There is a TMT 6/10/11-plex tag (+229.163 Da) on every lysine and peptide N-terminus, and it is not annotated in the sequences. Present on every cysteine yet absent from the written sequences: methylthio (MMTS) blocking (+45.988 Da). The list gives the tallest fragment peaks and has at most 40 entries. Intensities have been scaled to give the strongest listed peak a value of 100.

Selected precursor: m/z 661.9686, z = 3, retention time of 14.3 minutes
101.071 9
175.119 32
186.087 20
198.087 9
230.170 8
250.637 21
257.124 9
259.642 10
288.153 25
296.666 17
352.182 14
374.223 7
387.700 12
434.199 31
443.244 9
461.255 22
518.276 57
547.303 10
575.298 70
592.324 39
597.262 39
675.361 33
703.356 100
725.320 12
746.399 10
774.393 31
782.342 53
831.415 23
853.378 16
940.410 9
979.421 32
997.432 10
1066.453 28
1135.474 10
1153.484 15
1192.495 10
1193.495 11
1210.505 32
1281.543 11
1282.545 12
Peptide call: not identified
Neutral mass: 1982.884 Da

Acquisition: The sample material stems from Mus musculus. Sample conditions: strain: C57BL/6J; material: quadriceps muscle; extract: TiO2 phosphopeptide enrichment (acetyl-lysine flow-through); sex: female; mixed groups: young, aged, aged + Corylin, pooled reference. Proteolysis was carried out with trypsin. Measured on Orbitrap Fusion Lumos.